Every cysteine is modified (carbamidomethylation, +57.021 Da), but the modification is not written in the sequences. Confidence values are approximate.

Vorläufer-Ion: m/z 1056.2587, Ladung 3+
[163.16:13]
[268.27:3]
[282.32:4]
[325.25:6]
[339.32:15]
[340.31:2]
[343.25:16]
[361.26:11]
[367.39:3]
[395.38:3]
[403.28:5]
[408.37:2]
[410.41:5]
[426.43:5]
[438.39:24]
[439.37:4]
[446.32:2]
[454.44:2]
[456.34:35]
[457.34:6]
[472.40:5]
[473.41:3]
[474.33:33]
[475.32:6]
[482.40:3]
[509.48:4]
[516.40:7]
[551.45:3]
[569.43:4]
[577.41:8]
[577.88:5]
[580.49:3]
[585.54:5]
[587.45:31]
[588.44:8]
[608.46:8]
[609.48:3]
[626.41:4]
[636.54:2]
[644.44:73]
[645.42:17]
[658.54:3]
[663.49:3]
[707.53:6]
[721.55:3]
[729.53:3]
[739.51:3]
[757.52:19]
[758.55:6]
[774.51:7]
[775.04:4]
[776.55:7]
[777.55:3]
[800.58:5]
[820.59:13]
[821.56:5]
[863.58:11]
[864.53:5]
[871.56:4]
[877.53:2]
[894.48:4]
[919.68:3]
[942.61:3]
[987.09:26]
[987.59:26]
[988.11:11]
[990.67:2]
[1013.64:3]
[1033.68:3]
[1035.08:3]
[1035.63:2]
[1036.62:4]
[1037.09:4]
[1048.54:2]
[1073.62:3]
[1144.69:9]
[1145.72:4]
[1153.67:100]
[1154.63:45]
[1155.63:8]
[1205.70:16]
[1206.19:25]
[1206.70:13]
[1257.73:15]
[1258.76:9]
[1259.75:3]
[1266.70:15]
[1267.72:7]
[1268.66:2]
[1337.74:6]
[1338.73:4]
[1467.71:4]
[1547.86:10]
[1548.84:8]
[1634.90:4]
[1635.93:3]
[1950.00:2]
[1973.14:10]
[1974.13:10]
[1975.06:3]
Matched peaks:
516.40: y6
658.54: y8
729.53: y9
800.58: y10
871.56: y11
942.61: y12
1153.67: y14
577.41: y14²⁺
1266.70: y15
1337.74: y16
1547.86: y18
774.51: y18²⁺
1634.90: y19
1973.14: y23
987.09: y23²⁺
1036.62: y24²⁺
1205.70: y28²⁺
361.26: b3
474.33: b4
644.44: b6
757.52: b7
343.25: b3-H2O
456.34: b4-H2O
626.41: b6-H2O
739.51: b7-H2O
446.32: a4
587.45: y7 or b5
457.34: b4-H2O isotope
475.32: b4 isotope
645.42: b6 isotope
758.55: b7 isotope
1154.63: y14 isotope
1267.72: y15 isotope
1338.73: y16 isotope
1548.84: y18 isotope
1635.93: y19 isotope
1974.13: y23 isotope
Best hit: [Carbamyl]-ETSLLGLPVAAVPGALSPLAIPNAAAAAAAAAAGR
Probability correct: 90%
PTMs: carbamylation on the N-terminus; Calculated monoisotopic mass: 3165.7510 Da; Explained intensity: 60%; Source protein: Isoform 3 of Polypyrimidine tract-binding protein 2 (PTBP2, Q9UKA9-3); Species: Homo sapiens

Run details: Sampled organism(s): Homo sapiens. Cleaved with trypsin. Data were collected with HCD fragmentation on Orbitrap Fusion Lumos. Fragment tolerance: 0.5 m/z.